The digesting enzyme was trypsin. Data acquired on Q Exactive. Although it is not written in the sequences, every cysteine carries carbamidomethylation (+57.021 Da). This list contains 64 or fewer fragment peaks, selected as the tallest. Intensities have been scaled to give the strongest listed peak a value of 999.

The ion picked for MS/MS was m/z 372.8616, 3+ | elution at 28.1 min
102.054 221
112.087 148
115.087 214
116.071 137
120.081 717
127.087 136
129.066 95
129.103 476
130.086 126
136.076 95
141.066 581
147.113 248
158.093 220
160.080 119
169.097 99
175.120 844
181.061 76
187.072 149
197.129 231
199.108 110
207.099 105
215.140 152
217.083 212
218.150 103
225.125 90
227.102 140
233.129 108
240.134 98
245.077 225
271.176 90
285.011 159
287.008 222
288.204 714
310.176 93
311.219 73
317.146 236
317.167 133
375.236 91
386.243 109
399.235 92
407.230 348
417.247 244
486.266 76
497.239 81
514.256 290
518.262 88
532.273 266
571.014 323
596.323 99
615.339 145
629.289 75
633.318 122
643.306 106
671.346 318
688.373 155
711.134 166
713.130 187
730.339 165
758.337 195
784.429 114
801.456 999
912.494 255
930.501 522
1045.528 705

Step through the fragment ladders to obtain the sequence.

The precursor's neutral mass is 1115.563 Da, given m/z 372.8616 and charge 3+.

y series, C-terminal end first, starting from the mass of water plus a proton (19.018):
y1 175.120: +156.102 = R
y2 288.204: +113.084 = L/I
y3 417.247: +129.043 = E
y4 532.273: +115.026 = D
y5 688.373: +156.100 = R
y6 801.456: +113.083 = L/I
y7 930.501: +129.045 = E
y8 1045.528: +115.027 = D
Last y ion to MH+: 71.04 = A

The sequence assigned to this spectrum is ADEIRDELR, and its computed mass is 1115.557 Da. The steps do not tell L from I, so the letters chosen there are not shown by the ladders.

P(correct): 0.99
Peak annotations:
102.054 → imm. E
112.087 → imm. R-NH3
158.093 → y1-NH3
175.120 → y1
187.072 → b2
217.083 → int DE-CO
245.077 → int DE
271.176 → y2-NH3
288.204 → y2
399.235 → y3-H2O
417.247 → y3
514.256 → y4-H2O
532.273 → y4
671.346 → y5-NH3
688.373 → y5
784.429 → y6-NH3
801.456 → y6
912.494 → y7-H2O
930.501 → y7
1045.528 → y8